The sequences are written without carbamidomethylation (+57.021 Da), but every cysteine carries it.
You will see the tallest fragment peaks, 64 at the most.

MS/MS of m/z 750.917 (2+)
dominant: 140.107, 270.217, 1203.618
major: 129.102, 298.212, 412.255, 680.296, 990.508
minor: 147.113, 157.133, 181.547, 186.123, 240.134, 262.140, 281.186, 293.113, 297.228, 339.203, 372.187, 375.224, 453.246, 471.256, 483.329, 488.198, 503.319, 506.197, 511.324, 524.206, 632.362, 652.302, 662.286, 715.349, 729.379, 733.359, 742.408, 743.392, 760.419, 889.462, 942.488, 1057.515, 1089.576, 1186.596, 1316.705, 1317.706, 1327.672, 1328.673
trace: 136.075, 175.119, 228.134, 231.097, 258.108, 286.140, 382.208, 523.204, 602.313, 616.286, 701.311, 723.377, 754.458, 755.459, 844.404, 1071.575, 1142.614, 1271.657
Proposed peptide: K(prop)LNVTEQEKIDK (probable, 90%)
PTMs: propionylation on K1
Formula: C65H113N17O23
Share of listed intensity explained: 62%
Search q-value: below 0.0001
Source protein: Alpha-enolase (ENO1, P06733)
Observed mass: 1499.819 Da
Order not shown by the fragments: none
Assignments: y1-H2O 129.10, y1 147.11, a1 157.13, int. LN 228.13, int. TE 231.10, int. EQ 258.11, y2 262.14, a2 270.22, b2-NH3 281.19, b2 298.21, y3 375.22, b3 412.26, a4 483.33, int. TEQE 488.20, y4 503.32, b4 511.32, y10(2+) 602.31, y5 632.36, precursor-NH3(2+) 742.41, y6-NH3 743.39, y6 760.42, y7 889.46, y8 990.51, y9-H2O 1071.58, y9 1089.58, y10-NH3 1186.60, y10 1203.62, y11 1316.71, y11+i 1317.71

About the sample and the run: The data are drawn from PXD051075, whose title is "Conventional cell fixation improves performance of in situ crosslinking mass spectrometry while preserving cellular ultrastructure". Species listed for the study: Escherichia coli and Homo sapiens. Conditions of this sample: strain: A549; material: cells; treatment: no fixation; dose: 1 mM labeling reagent; time: 30 min labeling; medium: Ham's F-12K with 10% FBS. Proteolysis was carried out with trypsin. Spectra were recorded on Orbitrap Eclipse using HCD fragmentation.